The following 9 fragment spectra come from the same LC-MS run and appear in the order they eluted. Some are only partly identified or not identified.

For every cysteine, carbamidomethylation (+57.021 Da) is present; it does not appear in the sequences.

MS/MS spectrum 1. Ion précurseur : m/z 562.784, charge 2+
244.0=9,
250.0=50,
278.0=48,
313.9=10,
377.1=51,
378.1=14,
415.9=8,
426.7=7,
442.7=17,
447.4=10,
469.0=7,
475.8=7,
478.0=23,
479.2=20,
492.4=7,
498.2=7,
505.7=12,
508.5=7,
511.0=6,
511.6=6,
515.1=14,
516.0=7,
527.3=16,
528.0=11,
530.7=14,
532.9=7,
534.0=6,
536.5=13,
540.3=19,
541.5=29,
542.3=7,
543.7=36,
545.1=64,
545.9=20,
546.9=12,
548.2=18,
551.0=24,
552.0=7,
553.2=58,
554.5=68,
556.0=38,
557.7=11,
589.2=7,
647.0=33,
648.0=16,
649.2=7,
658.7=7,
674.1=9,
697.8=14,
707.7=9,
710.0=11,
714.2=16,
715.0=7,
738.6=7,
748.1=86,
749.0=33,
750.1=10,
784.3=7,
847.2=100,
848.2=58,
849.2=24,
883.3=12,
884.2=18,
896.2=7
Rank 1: NYVTGNTVEK [medium]
Fragment assignments: 647.0: y6 | 748.1: y7 | 847.2: y8 | 505.7: y9(2+) | 278.0: b2 | 377.1: b3 | 478.0: b4 | 250.0: a2 | 554.5: p-NH3(2+) | 378.1: b3 M+1 | 648.0: y6 M+1 | 749.0: y7 M+1 | 848.2: y8 M+1

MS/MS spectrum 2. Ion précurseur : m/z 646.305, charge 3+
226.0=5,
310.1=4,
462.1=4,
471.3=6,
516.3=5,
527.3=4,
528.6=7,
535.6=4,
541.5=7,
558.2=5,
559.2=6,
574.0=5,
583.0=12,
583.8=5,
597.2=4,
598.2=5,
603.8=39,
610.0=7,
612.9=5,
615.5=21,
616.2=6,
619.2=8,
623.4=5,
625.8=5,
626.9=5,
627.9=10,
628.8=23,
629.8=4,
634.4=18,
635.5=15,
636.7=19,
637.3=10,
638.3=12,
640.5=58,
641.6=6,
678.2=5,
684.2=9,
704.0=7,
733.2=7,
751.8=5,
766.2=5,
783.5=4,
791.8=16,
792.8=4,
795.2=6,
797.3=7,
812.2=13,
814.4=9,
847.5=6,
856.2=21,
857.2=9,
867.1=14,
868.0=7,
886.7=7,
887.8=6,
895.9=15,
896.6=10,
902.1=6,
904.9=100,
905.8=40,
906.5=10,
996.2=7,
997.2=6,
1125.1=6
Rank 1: KPEEVTKEEYCSFYK [high]
Stretches of unproven order: E4-V5, C11-F13, Y14-K15
Fragment assignments: 310.1: y2 | 704.0: y5 | 867.1: y6 | 996.2: y7 | 1125.1: y8 | 791.8: y12(2+) | 856.2: y13(2+) | 904.9: y14(2+) | 603.8: y14(3+) | 226.0: b2 | 583.0: b5 | 684.2: b6 | 812.2: b7 | 535.6: b9(2+) | 814.4: b13(2+) | 895.9: b14(2+) or y14-H2O(2+) | 640.5: p-H2O(3+) | 583.8: b5 M+1 | 868.0: y6 M+1

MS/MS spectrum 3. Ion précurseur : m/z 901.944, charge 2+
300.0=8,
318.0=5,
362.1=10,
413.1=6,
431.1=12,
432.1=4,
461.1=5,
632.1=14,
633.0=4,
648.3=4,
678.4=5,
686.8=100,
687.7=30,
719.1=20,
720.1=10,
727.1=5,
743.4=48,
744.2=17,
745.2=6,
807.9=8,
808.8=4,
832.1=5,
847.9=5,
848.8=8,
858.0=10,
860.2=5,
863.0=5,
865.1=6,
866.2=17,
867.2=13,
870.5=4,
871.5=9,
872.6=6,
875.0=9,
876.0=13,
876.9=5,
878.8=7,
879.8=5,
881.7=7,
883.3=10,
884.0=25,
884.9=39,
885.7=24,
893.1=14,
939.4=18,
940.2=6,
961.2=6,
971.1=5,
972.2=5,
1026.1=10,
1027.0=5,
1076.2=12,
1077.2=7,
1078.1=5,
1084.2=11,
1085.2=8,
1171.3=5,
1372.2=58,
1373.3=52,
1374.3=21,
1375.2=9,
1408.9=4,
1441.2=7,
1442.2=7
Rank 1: STELPAQDEISGNVGASK [high]
Stretches of unproven order: S1-T2, P5-Q7, G12-N13, G15-K18
Fragment assignments: 362.1: y4 | 461.1: y5 | 632.1: y7 | 719.1: y8 | 832.1: y9 | 961.2: y10 | 1076.2: y11 | 1372.2: y14 | 686.8: y14(2+) | 743.4: y15(2+) | 807.9: y16(2+) | 318.0: b3 | 431.1: b4 | 727.1: b7 | 971.1: b9 | 1084.2: b10 | 1171.3: b11 | 300.0: b3-H2O | 413.1: b4-H2O | 432.1: b4 M+1 | 633.0: y7 M+1 | 720.1: y8 M+1 | 1077.2: y11 M+1 | 1085.2: b10 M+1 | 1373.3: y14 M+1

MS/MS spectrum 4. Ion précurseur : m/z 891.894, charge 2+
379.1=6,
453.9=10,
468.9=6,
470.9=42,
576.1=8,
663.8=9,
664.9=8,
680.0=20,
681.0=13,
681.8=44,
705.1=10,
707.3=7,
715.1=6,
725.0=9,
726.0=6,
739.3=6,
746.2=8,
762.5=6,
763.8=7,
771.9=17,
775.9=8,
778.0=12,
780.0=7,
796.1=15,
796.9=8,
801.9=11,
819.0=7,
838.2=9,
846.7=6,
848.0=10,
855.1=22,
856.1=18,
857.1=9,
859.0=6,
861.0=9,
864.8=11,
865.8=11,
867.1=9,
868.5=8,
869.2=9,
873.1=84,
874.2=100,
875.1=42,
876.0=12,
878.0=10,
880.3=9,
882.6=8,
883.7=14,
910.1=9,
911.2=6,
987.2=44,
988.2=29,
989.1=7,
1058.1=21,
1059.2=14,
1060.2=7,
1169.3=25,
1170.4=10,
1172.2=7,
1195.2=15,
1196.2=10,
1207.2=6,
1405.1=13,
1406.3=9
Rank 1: FSGCCLANPAEDGSGIK [fairly high]
Stretches of unproven order: F1-G3, C4-L6, P9-A10, D12-K17
Fragment assignments: 576.1: y6 | 705.1: y7 | 873.1: y9 | 987.2: y10 | 1058.1: y11 | 746.2: y14(2+) | 725.0: b6 | 796.1: b7 | 910.1: b8 | 1207.2: b11 | 855.1: y9-H2O | 778.0: b7-H2O | 882.6: p-H2O(2+) | 796.9: b7 M+1 | 911.2: b8 M+1 | 988.2: y10 M+1 | 1059.2: y11 M+1

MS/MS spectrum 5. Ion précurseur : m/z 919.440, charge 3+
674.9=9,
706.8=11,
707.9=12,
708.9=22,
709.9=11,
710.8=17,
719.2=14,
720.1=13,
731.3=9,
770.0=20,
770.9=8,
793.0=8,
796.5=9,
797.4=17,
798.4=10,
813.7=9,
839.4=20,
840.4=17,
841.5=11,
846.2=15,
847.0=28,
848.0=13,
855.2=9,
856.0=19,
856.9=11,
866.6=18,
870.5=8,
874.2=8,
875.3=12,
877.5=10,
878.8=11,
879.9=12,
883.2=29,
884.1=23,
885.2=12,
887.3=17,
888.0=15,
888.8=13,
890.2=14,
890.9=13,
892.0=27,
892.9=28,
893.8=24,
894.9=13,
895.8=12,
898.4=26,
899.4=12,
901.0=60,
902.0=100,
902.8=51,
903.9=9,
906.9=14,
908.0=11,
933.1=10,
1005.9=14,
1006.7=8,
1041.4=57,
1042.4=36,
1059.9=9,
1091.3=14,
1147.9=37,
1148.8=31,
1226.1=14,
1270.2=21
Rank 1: SMSGVNVANDTDQPKQDLPEVSPEAK [medium]
Fragment assignments: 1005.9: y18(2+) | 1041.4: y19(2+) | 1091.3: y20(2+) | 1147.9: y21(2+) | 1226.1: y23(2+) | 708.9: b14(2+)

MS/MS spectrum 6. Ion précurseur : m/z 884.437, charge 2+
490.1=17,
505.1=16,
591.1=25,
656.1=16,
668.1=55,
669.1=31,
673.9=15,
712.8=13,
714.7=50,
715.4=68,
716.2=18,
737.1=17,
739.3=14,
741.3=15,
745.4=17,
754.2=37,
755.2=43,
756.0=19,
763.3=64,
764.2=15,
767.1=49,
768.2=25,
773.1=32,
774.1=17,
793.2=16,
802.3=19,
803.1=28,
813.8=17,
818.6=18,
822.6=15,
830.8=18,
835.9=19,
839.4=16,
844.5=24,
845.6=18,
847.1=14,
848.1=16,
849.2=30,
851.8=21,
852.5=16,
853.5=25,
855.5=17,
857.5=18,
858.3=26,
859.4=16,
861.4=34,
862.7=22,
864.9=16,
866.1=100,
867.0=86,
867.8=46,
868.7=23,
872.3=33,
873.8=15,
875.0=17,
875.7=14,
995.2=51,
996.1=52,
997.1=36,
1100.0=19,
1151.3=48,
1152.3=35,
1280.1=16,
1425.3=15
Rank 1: EITSGEGVEVVYDSVGK [high]
Stretches of unproven order: E1-I2, S4-E6, G7-V8, D13-K17
Fragment assignments: 505.1: y5 | 668.1: y6 | 767.1: y7 | 866.1: y8 | 995.2: y9 | 1151.3: y11 | 712.8: y14(2+) | 763.3: y15(2+) | 773.1: b8 | 656.1: b7-H2O | 669.1: y6 M+1 | 768.2: y7 M+1 | 774.1: b8 M+1 | 1152.3: y11 M+1

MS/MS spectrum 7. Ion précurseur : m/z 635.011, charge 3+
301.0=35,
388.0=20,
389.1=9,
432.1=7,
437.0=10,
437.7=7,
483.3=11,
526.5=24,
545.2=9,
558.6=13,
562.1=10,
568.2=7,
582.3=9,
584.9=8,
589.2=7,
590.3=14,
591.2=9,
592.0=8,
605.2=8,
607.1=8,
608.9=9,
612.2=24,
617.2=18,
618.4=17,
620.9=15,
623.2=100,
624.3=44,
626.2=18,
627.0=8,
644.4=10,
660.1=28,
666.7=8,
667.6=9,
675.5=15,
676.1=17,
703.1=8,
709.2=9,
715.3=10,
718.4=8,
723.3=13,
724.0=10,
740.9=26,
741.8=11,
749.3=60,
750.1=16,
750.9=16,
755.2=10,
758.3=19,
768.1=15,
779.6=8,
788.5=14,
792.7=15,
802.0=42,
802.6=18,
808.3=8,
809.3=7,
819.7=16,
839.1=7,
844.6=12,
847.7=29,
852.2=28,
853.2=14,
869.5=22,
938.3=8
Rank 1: QLLINADGIIESTFSPGK [high]
Stretches of unproven order: Q1-I4, A6-D7, G8-I9, S12-F14, P16-K18
Fragment assignments: 301.0: y3 | 388.0: y4 | 723.3: y7 | 852.2: y8 | 483.3: y9(2+) | 568.2: y11(2+) | 718.4: y14(2+) | 582.3: b5 | 938.3: b9 | 758.3: b14(2+) | 802.0: b15(2+) | 808.3: b8-NH3 | 749.3: b14-H2O(2+) | 853.2: y8 M+1

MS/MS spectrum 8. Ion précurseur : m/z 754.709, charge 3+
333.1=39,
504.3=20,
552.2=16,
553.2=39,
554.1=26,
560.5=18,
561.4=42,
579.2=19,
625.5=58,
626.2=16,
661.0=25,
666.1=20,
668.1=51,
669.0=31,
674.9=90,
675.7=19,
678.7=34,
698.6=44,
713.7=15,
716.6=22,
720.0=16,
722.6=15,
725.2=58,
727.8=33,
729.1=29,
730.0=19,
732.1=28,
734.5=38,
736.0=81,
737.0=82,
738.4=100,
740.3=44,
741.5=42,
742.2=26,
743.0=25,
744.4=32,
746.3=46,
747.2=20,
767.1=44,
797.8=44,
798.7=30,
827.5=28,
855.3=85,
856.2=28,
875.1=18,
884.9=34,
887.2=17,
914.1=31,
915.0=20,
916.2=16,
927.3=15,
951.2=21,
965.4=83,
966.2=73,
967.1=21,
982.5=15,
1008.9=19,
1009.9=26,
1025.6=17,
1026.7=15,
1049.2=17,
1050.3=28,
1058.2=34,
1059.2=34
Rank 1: VHFPNPEDAIEVFVDGYSVK [high]
Stretches of unproven order: V1-A9, G16-Y17
Fragment assignments: 333.1: y3 | 553.2: y5 | 668.1: y6 | 767.1: y7 | 914.1: y8 | 504.3: b9(2+) | 560.5: b10(2+) | 625.5: b11(2+) | 674.9: b12(2+) | 797.8: b14(2+) | 855.3: b15(2+) | 965.4: b17(2+) | 1008.9: b18(2+) | 1058.2: b19(2+) | 915.0: y8 M+1

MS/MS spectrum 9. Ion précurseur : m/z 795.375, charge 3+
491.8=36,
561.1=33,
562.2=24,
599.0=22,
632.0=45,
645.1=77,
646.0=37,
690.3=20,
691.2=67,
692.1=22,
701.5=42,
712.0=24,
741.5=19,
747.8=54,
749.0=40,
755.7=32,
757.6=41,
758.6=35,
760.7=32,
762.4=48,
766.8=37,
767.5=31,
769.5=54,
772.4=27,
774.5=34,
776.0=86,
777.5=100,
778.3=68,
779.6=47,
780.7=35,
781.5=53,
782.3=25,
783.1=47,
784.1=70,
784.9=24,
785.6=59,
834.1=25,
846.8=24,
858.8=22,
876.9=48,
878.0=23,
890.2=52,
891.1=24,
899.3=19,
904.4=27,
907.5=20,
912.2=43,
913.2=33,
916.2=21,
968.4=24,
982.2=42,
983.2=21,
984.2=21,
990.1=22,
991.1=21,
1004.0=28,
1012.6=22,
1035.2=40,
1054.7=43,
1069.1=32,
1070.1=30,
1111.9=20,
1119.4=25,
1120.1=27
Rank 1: SLGSTGGMNVFAQMIEEADGLEK [fairly high]
Stretches of unproven order: S1-I15, D19-L21
Fragment assignments: 561.1: y5 | 890.2: y8 | 747.8: b15(2+) | 876.9: b17(2+) | 912.2: b18(2+) | 1054.7: b21(2+) | 1119.4: b22(2+) | 632.0: y6 or y11(2+) | 691.2: b14(2+) or b8 | 891.1: y8 M+1

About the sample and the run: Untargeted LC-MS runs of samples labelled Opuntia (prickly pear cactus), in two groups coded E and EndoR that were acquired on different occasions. The peptides result from digestion with trypsin. Method used for fragmentation: CID. Fragment m/z values are accurate only to about 0.5.